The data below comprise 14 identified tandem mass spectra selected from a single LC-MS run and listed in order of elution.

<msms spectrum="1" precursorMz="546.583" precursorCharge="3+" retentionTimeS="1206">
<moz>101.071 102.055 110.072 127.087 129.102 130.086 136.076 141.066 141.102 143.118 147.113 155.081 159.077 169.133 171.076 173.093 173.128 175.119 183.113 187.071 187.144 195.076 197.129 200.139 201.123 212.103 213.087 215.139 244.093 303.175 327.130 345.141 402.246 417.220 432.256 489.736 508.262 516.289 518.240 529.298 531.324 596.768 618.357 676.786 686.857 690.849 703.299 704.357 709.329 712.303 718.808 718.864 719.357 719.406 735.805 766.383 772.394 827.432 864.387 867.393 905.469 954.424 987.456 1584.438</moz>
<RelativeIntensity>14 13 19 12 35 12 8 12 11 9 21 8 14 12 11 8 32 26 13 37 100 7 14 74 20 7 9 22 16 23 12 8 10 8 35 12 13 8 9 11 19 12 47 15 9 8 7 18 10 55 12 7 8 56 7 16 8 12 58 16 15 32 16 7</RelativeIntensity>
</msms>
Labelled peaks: y1 (175.119); y2 (303.175); y3 (417.220); y5 (709.329); y7 (867.393); y8 (954.424); y10^2 (596.768); y11^2 (676.786); y12^2 (712.303); b2 (215.139); y12-18^2 (703.299); b2-18 (197.129); a2 (187.144); Imm-Q (101.071); Imm-E (102.055); Imm-H (110.072); Imm-Y (136.076)
Proposed sequence: TLAC(cam)THSSAYENQR
ID confidence: almost certain
Elemental formula: C66H104N22O25S; Measured neutral mass: 1636.727 Da; Order not fixed by the main ion series: T1-L2, T5-H6, S8-A9, Y10-E11

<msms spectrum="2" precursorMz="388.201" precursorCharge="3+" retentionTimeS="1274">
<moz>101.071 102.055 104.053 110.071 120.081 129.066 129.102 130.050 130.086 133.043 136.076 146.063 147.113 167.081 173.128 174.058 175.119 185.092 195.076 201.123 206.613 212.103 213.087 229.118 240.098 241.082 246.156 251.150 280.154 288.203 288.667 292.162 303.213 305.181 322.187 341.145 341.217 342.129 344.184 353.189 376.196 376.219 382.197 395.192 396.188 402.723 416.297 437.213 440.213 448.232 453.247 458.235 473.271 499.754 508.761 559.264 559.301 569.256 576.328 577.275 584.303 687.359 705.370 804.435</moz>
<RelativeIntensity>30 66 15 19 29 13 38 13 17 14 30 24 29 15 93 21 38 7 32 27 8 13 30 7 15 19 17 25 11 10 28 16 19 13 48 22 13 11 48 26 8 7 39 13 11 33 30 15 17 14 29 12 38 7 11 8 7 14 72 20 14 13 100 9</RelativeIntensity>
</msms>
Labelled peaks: y1 (147.113); y2 (303.213); y3 (416.297); y4 (576.328); y4^2 (288.667); y5 (705.370); y5^2 (353.189); y6 (804.435); y6^2 (402.723); y7^2 (453.247); y1-18 (129.102); y1-17 (130.086); y4-17 (559.301); y4-17^2 (280.154); y5-18 (687.359); y5-18^2 (344.184); y8-18^2 (508.761); b2-18 (240.098); b2-17 (241.082); b3-18 (341.145); b3-17 (342.129); b4-18 (440.213); b5-18 (569.256); a1 (101.071); precursor-18^3 (382.197); TV-28 internal (173.128); TV internal (201.123); VE internal (229.118); EC(cam)LR internal (559.264); Imm-E (102.055); Imm-C(cam) (133.043)
Proposed sequence: QETVEC(cam)LRK
ID confidence: almost certain
Elemental formula: C47H83N15O17S; Measured neutral mass: 1161.581 Da; Order not fixed by the main ion series: Q1-E2

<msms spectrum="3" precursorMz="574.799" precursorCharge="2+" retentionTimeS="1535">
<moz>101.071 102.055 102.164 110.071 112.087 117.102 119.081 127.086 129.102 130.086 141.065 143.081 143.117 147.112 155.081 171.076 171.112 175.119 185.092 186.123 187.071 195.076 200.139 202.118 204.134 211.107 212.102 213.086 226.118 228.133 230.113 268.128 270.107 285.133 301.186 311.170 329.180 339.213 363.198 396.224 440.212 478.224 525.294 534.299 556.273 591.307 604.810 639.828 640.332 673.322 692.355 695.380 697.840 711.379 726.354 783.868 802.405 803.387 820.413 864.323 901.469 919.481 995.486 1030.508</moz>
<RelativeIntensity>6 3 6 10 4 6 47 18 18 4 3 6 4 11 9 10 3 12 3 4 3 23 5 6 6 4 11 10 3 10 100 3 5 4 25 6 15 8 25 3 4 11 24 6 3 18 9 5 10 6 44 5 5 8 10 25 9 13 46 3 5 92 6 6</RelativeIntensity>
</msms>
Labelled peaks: y1 (175.119); y3 (363.198); y4 (478.224); y5 (591.307); y6 (692.355); y7 (820.413); y8 (919.481); b2 (230.113); b3 (329.180); y7-18 (802.405); y7-17 (803.387); y8-18 (901.469); y9-17 (1030.508); b2-18 (212.102); b2-17 (213.086); b3-18 (311.170); b4-17 (440.212); a2 (202.118); a3 (301.186); QV-28 internal (200.139); QV internal (228.133); Imm-Q (101.071); Imm-R-17 (112.087)
Proposed sequence: TQVQTIDTSR
ID confidence: almost certain
Elemental formula: C46H81N15O19; Measured neutral mass: 1147.583 Da; Order not fixed by the main ion series: T1-Q2, T8-S9

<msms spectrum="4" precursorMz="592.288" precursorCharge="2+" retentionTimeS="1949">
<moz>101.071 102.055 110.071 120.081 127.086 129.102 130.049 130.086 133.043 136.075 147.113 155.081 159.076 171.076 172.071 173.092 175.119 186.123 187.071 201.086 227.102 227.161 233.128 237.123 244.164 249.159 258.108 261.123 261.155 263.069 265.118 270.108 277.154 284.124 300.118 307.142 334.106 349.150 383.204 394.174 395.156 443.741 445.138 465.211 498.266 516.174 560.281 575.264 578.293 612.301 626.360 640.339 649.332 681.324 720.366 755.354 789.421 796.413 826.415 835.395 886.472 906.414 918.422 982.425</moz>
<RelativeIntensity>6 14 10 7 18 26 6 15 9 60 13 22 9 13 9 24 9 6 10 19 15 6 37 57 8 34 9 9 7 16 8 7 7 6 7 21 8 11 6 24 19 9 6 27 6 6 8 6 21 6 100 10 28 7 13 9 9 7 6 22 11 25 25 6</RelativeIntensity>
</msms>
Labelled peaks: y1 (147.113); y2 (244.164); y5 (626.360); y6 (789.421); y7 (886.472); y7^2 (443.741); b4 (395.156); y1-18 (129.102); y1-17 (130.086); a3 (270.108); GEP internal (284.124); PER internal (383.204); Imm-Q (101.071); Imm-E (102.055); Imm-Y (136.075)
Proposed sequence: (pyro)-QGEPYPERPK
ID confidence: almost certain
Elemental formula: C53H78N14O17; Measured neutral mass: 1182.561 Da; Order not fixed by the main ion series: Q1-E3, P6-R8
Another precursor seems to contribute: AEM(ox)DAAIASC(cam)K (2+), giving b2 (201.086); y2 (307.142); y3 (394.174); y4 (465.211); y5 (578.293); y6 (649.332); y7 (720.366); y8 (835.395); y9 (982.425)

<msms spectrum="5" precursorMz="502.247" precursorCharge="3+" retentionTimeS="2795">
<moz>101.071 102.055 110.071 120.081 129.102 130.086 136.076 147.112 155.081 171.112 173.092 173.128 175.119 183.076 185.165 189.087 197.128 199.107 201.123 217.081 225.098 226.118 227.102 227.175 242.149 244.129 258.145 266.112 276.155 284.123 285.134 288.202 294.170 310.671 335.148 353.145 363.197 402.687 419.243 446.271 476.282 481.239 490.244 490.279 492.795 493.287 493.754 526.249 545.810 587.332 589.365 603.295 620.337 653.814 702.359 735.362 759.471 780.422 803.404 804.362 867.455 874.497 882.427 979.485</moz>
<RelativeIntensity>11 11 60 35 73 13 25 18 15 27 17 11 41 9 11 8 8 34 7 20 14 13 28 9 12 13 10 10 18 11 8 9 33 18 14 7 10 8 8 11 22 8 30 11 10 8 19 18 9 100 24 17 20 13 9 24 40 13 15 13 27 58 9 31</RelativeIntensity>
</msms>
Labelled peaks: y1 (147.112); y5 (620.337); y5^2 (310.671); y6 (735.362); y7 (882.427); y8 (979.485); y8^2 (490.244); y10^2 (603.295); y11^2 (653.814); b2 (199.107); b5 (526.249); y1-18 (129.102); y1-17 (130.086); y8-18^2 (481.239); a2 (171.112); Imm-E (102.055); Imm-F (120.081)
Proposed sequence: TPTPEPFDSETRK
ID confidence: almost certain
Elemental formula: C65H101N17O24; Measured neutral mass: 1503.719 Da; Order not fixed by the main ion series: T1-P2, P4-E5, S9-R12

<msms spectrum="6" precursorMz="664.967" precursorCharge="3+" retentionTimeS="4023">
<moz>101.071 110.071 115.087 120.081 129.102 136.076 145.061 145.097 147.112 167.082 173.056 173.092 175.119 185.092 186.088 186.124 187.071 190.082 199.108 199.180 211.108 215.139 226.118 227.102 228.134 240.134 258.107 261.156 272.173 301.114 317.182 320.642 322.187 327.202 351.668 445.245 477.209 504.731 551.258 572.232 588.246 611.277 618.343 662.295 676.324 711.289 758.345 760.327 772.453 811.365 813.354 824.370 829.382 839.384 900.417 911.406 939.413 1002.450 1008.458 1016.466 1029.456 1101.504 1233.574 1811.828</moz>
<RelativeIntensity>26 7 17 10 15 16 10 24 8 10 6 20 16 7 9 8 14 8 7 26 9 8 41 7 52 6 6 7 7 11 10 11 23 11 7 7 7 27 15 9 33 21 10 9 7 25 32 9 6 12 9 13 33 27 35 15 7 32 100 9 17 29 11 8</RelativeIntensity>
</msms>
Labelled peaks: y1 (175.119); y5 (551.258); y6 (711.289); y7 (824.370); y8 (911.406); y9 (1008.458); y9^2 (504.731); y11 (1233.574); b2 (173.092); b8 (760.327); a2 (145.097); PSAGM(ox)Q internal (588.246); Imm-Q (101.071)
Proposed sequence: TAPSAGM(ox)QPQPSLC(cam)SSAMR
ID confidence: highly likely
Elemental formula: C79H133N25O29S3; Measured neutral mass: 1991.879 Da; Order not fixed by the main ion series: T1-A2, P3-Q8, P9-Q10, S15-M18
Another precursor seems to contribute: DGQEAAFASYDR (2+), giving b2 (173.056); b3 (301.114); b6 (572.232); y5 (611.277); y6 (758.345); y7 (829.382); y8 (900.417); y9 (1029.456)

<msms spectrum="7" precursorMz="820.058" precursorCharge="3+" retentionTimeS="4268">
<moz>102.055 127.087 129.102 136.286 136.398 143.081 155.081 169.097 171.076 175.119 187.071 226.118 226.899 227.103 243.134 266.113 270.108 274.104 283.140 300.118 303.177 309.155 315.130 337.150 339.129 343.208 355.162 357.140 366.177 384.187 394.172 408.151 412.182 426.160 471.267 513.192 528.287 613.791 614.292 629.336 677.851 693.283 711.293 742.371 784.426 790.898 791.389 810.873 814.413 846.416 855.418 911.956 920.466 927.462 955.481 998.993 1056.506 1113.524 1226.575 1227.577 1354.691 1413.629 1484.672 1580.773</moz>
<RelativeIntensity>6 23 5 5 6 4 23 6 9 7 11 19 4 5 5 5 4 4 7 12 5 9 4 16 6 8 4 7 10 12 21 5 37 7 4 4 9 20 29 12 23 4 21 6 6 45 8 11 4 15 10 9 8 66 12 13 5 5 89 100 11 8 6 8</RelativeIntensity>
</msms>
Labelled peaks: y1 (175.119); y3 (343.208); y7 (784.426); y12 (1354.691); y12^2 (677.851); y13^2 (742.371); y14 (1580.773); y14^2 (790.898); y15^2 (855.418); y16^2 (911.956); y17^2 (955.481); y18^2 (998.993); b2 (187.071); b3 (274.104); y15-18^2 (846.416); b4-18 (357.140); a1 (102.055)
Proposed sequence: EGSTSSSLEPEPDTEKAQELPAR
ID confidence: almost certain
Elemental formula: C101H164N28O43; Measured neutral mass: 2457.152 Da; Order not fixed by the main ion series: E1-G2, T4-S5, P12-K16, A17-L20, P21-A22

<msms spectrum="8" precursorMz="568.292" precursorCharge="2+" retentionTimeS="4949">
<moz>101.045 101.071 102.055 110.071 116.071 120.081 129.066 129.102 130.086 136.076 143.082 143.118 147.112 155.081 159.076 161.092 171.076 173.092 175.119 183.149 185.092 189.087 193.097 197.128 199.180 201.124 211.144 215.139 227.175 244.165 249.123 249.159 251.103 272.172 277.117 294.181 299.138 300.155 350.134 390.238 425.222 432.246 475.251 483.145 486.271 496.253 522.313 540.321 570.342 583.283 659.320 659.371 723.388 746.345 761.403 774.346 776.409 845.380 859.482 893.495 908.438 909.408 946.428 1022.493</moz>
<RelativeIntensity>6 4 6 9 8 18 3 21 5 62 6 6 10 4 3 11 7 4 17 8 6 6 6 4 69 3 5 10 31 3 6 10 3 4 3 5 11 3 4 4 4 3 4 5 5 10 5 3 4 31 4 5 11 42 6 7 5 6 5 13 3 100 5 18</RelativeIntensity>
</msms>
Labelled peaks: y1 (175.119); y4 (496.253); y5 (583.283); y6 (746.345); y7 (909.408); y8 (1022.493); b2 (227.175); b3 (390.238); a2 (199.180); YS internal (251.103); Imm-Y (136.076)
Proposed sequence: ILYYSGYTR
ID confidence: almost certain
Elemental formula: C54H78N12O15; Measured neutral mass: 1134.569 Da; Order not fixed by the main ion series: G6-T8
Another precursor seems to contribute: TSTADYAMFK (2+), giving y1 (147.112); b2 (189.087); y2 (294.181); y3 (425.222); y5 (659.320); y6 (774.346); y7 (845.380); y8 (946.428)

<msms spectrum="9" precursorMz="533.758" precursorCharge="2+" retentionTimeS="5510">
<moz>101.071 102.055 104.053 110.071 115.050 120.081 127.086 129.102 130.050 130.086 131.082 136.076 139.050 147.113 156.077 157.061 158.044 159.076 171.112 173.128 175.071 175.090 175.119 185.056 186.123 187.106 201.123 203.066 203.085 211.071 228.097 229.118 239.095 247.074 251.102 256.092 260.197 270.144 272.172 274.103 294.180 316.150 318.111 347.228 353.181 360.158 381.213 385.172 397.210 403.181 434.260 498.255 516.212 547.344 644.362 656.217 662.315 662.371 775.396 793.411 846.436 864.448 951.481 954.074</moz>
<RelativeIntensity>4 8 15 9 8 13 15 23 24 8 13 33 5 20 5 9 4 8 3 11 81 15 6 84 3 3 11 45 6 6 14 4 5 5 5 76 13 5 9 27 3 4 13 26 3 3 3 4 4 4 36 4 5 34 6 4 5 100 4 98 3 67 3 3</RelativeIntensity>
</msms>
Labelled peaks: y1 (147.113); y2 (260.197); y3 (347.228); y4 (434.260); y5 (547.344); y6 (662.371); y7 (793.411); y7^2 (397.210); y8 (864.448); y9 (951.481); b2 (203.066); b3 (274.103); y1-18 (129.102); y1-17 (130.086); y6-18 (644.362); y7-18 (775.396); y8-18 (846.436); b2-18 (185.056); b3-18 (256.092); a2 (175.071); SA-28 internal (131.082); SA internal (159.076); LS-28 internal (173.128); AM-28 internal (175.090); LS internal (201.123); AM internal (203.085); DL internal (229.118); MD internal (247.074); DLS internal (316.150); AMD internal (318.111); MDL internal (360.158); DLSS internal (403.181); Imm-M (104.053)
Proposed sequence: DSAMDLSSLK
ID confidence: almost certain
Elemental formula: C43H75N11O18S; Measured neutral mass: 1065.501 Da; Order not fixed by the main ion series: none

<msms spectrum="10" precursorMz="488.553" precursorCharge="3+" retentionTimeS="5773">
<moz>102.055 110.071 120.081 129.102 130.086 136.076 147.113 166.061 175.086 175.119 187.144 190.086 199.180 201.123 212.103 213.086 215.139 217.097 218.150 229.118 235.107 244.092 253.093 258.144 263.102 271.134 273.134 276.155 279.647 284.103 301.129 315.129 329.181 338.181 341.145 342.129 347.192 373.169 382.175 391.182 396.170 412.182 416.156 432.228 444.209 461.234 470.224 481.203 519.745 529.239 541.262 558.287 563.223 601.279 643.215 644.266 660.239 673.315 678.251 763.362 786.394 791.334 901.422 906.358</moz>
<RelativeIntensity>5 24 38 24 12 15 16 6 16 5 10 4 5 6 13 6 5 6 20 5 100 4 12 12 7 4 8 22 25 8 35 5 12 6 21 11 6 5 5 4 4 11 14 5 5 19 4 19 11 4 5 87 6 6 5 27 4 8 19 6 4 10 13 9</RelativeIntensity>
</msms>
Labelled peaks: y1 (147.113); y2 (218.150); y3 (347.192); y4 (461.234); y5 (558.287); y5^2 (279.647); y6 (673.315); y7 (786.394); y8 (901.422); y9^2 (519.745); y10^2 (601.279); b2 (263.102); b4 (563.223); b5 (678.251); b6 (791.334); b6^2 (396.170); b7 (906.358); y1-18 (129.102); y1-17 (130.086); y2-17 (201.123); y3-18 (329.181); y4-17 (444.209); y5-17 (541.262); y5-17^2 (271.134); b5-18 (660.239); a2 (235.107); PN internal (212.103); DP internal (213.086); DL internal (229.118); NE internal (244.092); HD internal (253.093); YH-28 internal (273.134); YH internal (301.129); NEA internal (315.129); PNE internal (341.145); PNEA internal (412.182); YHD internal (416.156); HDLD internal (481.203); YHDL internal (529.239); Imm-E (102.055); Imm-H (110.071); Imm-F (120.081); Imm-Y (136.076)
Proposed sequence: DFYHDLDPNEAK
ID confidence: almost certain
Elemental formula: C65H90N16O23; Measured neutral mass: 1462.637 Da; Order not fixed by the main ion series: D1-F2

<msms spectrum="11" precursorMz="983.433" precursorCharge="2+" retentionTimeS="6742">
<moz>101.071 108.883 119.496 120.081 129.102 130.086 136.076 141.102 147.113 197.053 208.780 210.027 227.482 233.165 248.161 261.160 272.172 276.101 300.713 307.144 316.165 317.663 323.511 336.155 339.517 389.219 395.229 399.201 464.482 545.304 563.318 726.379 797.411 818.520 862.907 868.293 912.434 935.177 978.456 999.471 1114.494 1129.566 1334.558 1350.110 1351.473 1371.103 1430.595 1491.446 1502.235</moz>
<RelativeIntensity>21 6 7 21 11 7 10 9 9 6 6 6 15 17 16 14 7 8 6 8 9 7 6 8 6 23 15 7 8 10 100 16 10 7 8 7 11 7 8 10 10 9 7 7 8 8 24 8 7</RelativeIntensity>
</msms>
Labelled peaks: y1 (147.113); y2 (248.161); y3 (395.229); y5 (563.318); y6 (726.379); y7 (797.411); y8 (912.434); y9 (999.471); y10 (1114.494); y13 (1430.595); b2 (261.160); b3 (389.219); y1-18 (129.102); y1-17 (130.086); y5-18 (545.304); a2 (233.165); QM(ox) internal (276.101); PAF internal (316.165); Imm-Q (101.071); Imm-F (120.081); Imm-Y (136.076)
Proposed sequence: FLQM(ox)SNDDSDAYPAFTK
ID confidence: almost certain
Elemental formula: C86H124N20O31S; Measured neutral mass: 1964.851 Da; Order not fixed by the main ion series: F1-L2, S5-D7, P13-A14

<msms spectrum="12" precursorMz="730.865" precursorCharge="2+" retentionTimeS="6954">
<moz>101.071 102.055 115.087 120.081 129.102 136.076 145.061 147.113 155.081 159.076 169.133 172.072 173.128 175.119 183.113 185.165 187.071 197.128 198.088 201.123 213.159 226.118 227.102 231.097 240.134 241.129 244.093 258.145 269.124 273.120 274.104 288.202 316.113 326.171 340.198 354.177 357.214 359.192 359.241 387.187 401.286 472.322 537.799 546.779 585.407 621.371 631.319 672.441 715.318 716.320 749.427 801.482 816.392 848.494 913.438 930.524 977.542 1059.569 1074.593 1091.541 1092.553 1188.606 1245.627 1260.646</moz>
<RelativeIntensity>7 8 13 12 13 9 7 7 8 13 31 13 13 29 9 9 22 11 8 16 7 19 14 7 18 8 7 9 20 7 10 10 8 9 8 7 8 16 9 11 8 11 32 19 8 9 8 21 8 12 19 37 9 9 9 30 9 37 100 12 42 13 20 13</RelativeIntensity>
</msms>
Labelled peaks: y1 (175.119); y2 (288.202); y3 (401.286); y4 (472.322); y5 (585.407); y6 (672.441); y7 (801.482); y8 (930.524); y9 (1059.569); y10 (1188.606); y11 (1245.627); b2 (145.061); b4 (273.120); b3-18 (198.088); GEE internal (316.113); Imm-E (102.055)
Proposed sequence: GSAGEEEESLAILR
ID confidence: almost certain
Elemental formula: C60H101N17O25; Measured neutral mass: 1459.715 Da; Order not fixed by the main ion series: G1-S2

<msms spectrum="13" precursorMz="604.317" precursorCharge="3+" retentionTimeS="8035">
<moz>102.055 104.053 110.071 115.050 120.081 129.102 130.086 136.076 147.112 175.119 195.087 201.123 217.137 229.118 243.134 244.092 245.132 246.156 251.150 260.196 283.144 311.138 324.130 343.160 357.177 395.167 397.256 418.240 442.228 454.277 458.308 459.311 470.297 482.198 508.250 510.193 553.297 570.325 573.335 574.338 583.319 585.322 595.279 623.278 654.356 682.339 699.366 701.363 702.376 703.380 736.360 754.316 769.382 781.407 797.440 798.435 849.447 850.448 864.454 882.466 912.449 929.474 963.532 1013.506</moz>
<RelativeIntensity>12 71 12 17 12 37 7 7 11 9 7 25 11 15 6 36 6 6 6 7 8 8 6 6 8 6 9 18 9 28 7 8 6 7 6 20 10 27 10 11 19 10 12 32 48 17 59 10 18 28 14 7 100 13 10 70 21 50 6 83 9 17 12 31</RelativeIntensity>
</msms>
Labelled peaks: y1 (147.112); y2 (260.196); y3 (397.256); y4 (454.277); y5 (583.319); y6 (654.356); y7 (769.382); y8 (882.466); y9 (1013.506); b2 (229.118); b4 (470.297); b5 (585.322); b6 (699.366); b7 (798.435); b8 (929.474); y1-18 (129.102); y1-17 (130.086); y8-18 (864.454); b6-17 (682.339); b7-17 (781.407); b8-17 (912.449); a2 (201.123); GH internal (195.087); ML-28 internal (217.137); ML internal (245.132); HI internal (251.150); EGH internal (324.130); LDN internal (343.160); AEGH internal (395.167); LDNV internal (442.228); Imm-E (102.055); Imm-M (104.053); Imm-H (110.071)
Proposed sequence: DLKLDNVMLDAEGHIK
ID confidence: almost certain
Elemental formula: C78H131N21O26S; Measured neutral mass: 1809.929 Da; Order not fixed by the main ion series: D1-L2, K3-L4

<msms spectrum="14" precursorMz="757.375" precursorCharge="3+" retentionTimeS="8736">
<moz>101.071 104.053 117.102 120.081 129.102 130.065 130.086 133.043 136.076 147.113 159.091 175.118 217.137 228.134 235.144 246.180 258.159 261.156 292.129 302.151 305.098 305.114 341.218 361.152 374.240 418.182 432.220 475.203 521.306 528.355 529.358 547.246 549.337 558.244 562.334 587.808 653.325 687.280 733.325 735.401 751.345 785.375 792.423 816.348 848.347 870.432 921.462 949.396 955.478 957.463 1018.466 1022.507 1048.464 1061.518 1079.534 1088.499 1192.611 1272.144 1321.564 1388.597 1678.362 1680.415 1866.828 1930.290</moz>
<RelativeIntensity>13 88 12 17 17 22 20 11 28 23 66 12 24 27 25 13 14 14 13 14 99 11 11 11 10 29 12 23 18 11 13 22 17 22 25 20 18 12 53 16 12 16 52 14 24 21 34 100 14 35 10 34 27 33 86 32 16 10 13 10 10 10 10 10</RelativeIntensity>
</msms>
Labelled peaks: y1 (147.113); y2 (261.156); y3 (374.240); y4 (521.306); y7 (870.432); y8 (957.463); y9 (1088.499); b2 (228.134); b3 (341.218); b8 (785.375); b10 (955.478); y1-18 (129.102); y1-17 (130.086); Imm-Q (101.071); Imm-M (104.053); Imm-F (120.081); Imm-Y (136.076)
Proposed sequence: VQLGGSDQLGNIMSGYEFINK
ID confidence: almost certain
Elemental formula: C99H156N26O33S; Measured neutral mass: 2269.103 Da; Order not fixed by the main ion series: V1-Q2, G4-Q8, L9-G10, N11-I12, G15-E17

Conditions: Sample: Homo sapiens. Recorded for this sample: material: brain; extract: sarkosyl-insoluble fraction; clinical group: Parkinson's disease; method: label-free LC-MS/MS, Q Exactive Plus. For digestion, trypsin was used. Fragmentation by HCD.